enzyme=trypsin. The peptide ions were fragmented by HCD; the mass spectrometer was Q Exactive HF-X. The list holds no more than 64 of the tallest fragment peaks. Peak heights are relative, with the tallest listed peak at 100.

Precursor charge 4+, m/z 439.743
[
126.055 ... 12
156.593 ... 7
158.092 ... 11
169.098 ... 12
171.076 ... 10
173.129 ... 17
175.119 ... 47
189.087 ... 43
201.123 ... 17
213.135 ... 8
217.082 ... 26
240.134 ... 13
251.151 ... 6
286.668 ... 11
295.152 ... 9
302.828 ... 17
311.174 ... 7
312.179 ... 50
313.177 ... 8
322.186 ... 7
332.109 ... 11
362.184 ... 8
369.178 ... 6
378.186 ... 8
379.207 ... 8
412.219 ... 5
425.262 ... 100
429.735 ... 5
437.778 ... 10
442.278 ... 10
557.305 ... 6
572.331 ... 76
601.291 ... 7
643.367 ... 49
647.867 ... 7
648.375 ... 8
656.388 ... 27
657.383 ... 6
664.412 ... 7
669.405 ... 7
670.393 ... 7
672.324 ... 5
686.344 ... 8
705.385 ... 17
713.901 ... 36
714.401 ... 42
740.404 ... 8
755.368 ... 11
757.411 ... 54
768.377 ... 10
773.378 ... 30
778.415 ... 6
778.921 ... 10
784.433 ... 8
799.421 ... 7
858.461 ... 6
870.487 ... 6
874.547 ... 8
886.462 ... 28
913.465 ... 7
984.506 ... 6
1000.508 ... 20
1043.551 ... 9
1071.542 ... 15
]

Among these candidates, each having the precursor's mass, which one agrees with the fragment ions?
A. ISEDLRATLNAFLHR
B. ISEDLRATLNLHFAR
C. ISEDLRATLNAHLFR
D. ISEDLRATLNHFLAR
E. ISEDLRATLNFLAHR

Candidate A. b and y ions that find a matching peak: 18 for A, 12 for B, 14 for C, 12 for D and 14 for E.

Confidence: confident
Fragment assignments: y2++ (156.59) | y1-NH3 (158.09) | a2 (173.13) | y1 (175.12) | SE-CO internal (189.09) | b2 (201.12) | y3++ (213.14) | SE internal (217.08) | LH internal (251.15) | y4++ (286.67) | y2-NH3 (295.15) | y2 (312.18) | y5++ (322.19) | SED internal (332.11) | y6++ (379.21) | y3 (425.26) | LRAT internal (442.28) | b10++ (557.31) | y4 (572.33) | y5 (643.37) | y11-NH3++ (647.87) | y11-NH3++ isotope (648.38) | y11++ (656.39) | y12-NH3++ (705.39) | y12++ (713.90) | y12++ isotope (714.40) | y6 (757.41) | y13++ (778.42) | y13++ isotope (778.92) | y7 (870.49) | b8 (886.46)